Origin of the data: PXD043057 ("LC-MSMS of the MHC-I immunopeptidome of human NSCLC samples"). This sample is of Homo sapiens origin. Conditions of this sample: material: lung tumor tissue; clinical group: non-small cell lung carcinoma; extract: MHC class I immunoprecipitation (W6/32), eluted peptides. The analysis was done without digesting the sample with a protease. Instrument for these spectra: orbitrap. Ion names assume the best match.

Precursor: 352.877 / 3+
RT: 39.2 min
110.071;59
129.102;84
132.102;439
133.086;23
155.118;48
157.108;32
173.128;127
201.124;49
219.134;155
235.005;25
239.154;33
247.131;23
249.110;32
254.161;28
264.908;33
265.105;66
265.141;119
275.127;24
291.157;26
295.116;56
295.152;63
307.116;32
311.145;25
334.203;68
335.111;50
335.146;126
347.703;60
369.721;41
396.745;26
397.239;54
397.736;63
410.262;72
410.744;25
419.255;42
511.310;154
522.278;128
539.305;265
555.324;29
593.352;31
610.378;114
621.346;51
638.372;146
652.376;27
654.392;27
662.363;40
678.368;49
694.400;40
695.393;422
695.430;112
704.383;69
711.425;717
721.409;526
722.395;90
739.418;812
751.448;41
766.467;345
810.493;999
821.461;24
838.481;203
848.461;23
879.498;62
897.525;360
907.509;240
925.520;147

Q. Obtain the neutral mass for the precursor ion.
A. From (m/z − 1.00728) × 3 we get 1055.609 Da.

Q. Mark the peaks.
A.
y1 +L 132.102
y2 +S 219.134
b2 +RP 254.161
b3 +R 410.262
b4 +E 539.305
b5 +V 638.372
b6 +T 739.418
b7 +V 838.481
b8 +S 925.520
y2-H2O 201.124
b4-NH3 522.278
b5-NH3 621.346
b6-H2O 721.409
b6-NH3 722.395
b7-NH3 821.461
b7-H2O++ 410.744
b8-H2O 907.509
a4 511.310
a5 610.378
a6 711.425
a7 810.493
a8 897.525

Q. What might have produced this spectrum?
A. RPREVTVSL - very strong

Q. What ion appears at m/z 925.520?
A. The peak at m/z 925.520 belongs to b8, i.e. the first 8 residues (RPREVTVS), charge 1+.

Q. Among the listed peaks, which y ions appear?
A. y1 and y2.

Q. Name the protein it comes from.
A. Phosphoinositide 3-kinase regulatory subunit 6 (PIK3R6, Q5UE93), residues 602 to 610.

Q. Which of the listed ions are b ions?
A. b2, b3, b4, b5, b6, b7 and b8.